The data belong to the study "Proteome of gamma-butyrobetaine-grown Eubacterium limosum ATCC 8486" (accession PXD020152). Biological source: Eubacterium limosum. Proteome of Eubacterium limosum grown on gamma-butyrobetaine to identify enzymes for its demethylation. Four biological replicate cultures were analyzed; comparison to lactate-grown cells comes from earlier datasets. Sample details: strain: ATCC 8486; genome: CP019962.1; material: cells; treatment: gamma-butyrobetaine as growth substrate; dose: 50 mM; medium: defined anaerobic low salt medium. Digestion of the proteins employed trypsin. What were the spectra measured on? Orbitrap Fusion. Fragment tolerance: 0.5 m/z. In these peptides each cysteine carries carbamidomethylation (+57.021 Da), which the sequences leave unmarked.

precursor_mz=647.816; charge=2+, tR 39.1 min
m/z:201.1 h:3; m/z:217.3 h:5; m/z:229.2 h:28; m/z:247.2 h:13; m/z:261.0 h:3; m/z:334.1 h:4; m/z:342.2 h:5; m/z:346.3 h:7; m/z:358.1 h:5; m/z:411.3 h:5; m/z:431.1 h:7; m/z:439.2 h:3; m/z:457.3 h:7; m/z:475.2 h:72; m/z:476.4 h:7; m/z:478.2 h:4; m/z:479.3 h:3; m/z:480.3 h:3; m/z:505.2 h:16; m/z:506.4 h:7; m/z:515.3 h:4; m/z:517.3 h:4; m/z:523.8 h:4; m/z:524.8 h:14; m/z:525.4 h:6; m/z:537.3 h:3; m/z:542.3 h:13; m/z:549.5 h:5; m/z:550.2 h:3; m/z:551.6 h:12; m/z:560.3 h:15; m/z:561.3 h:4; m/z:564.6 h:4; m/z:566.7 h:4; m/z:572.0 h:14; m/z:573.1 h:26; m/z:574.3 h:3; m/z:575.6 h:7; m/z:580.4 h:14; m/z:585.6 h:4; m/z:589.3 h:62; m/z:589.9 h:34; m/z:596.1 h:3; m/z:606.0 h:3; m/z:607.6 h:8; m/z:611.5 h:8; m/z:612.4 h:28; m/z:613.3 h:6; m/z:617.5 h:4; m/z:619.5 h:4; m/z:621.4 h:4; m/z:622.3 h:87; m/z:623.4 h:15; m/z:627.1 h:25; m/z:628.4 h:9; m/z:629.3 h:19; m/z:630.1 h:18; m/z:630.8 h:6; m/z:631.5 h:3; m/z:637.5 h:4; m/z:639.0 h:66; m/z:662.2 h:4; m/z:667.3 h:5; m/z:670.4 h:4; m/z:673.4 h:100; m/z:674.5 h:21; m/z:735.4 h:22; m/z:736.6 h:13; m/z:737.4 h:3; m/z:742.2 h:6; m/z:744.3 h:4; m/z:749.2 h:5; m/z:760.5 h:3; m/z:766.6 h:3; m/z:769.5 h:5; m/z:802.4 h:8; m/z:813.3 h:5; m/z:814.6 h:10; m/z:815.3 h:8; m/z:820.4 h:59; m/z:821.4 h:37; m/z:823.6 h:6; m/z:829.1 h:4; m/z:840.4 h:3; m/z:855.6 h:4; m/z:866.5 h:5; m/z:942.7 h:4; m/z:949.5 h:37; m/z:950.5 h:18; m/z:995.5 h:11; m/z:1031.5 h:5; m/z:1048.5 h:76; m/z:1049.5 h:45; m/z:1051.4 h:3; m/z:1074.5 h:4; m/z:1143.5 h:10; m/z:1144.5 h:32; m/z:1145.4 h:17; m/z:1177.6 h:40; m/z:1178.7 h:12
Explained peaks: 247.2: y2 +EV | 346.3: y3 +V | 475.2: y4 +E | 622.3: y5 +F | 735.4: y6 +L | 866.5: y7 +M | 995.5: y8 +E | 229.2: b2 +EV | 560.3: b5 +AEM | 673.4: b6 +L | 820.4: b7 +F | 949.5: b8 +E | 1048.5: b9 +V | 1177.6: b10 +E | 457.3: y4-H2O | 411.3: b4-H2O | 542.3: b5-H2O | 802.4: b7-H2O | 201.1: a2 | 639.0: prec-H2O(2+) | 476.4: y4 iso1 | 561.3: b5 iso1 | 623.4: y5 iso1 | 674.5: b6 iso1 | 821.4: b7 iso1 | 950.5: b8 iso1 | 1049.5: b9 iso1 | 1178.7: b10 iso1
Putative IDs:
1. EVAEMLFEVEV [99%]
Modifications: none; Monoisotopic mass: 1293.6163 Da; Bonds covered: 9 of 10; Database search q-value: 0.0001; Stretches of unproven order: E1-V2